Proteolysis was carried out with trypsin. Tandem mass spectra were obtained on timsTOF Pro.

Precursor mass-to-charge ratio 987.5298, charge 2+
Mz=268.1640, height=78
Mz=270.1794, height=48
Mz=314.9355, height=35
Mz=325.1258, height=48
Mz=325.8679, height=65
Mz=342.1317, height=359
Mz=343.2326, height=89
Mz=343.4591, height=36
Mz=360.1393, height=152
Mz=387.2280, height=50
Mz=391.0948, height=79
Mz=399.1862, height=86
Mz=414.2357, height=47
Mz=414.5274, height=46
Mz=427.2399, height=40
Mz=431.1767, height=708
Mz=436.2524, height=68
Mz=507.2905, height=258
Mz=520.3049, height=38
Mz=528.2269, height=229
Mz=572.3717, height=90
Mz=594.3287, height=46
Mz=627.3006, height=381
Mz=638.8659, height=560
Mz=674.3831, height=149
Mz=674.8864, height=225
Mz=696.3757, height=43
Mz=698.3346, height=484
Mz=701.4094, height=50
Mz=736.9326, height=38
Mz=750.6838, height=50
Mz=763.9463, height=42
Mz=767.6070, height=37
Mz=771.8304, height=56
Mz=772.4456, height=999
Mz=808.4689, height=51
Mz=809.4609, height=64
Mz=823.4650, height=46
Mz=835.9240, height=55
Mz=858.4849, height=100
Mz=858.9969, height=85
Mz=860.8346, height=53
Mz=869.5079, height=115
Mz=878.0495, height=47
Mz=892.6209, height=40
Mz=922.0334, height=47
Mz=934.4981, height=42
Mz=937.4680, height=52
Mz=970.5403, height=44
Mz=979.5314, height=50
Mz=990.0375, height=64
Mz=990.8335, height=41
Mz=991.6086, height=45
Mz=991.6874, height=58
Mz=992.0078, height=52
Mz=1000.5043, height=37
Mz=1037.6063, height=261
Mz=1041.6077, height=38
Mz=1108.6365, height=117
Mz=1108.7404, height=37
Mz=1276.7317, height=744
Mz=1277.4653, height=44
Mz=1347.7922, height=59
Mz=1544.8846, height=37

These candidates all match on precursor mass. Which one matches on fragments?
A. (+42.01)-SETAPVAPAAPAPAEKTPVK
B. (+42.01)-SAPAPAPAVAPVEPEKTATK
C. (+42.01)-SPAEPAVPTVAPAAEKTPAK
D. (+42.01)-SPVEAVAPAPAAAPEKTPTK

Select A ((+42.01)-SETAPVAPAAPAPAEKTPVK). b and y ions matched to peaks: 17 for A, 0 for B, 0 for C and 1 for D.

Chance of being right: 99%
Fragment annotation: {"268.1640": "int APV", "342.1317": "b3-H2O", "343.2326": "y3", "360.1393": "b3", "399.1862": "int ETAP", "431.1767": "b4", "436.2524": "int PVAPA", "507.2905": "int PVAPAA", "528.2269": "b5", "572.3717": "y5", "627.3006": "b6", "638.8659": "y13^2", "674.3831": "y14^2", "674.8864": "y14^2 isotope", "698.3346": "b7", "701.4094": "y6", "772.4456": "y7", "858.4849": "y18^2", "869.5079": "y8", "937.4680": "b10", "1037.6063": "y10", "1108.6365": "y11", "1276.7317": "y13"}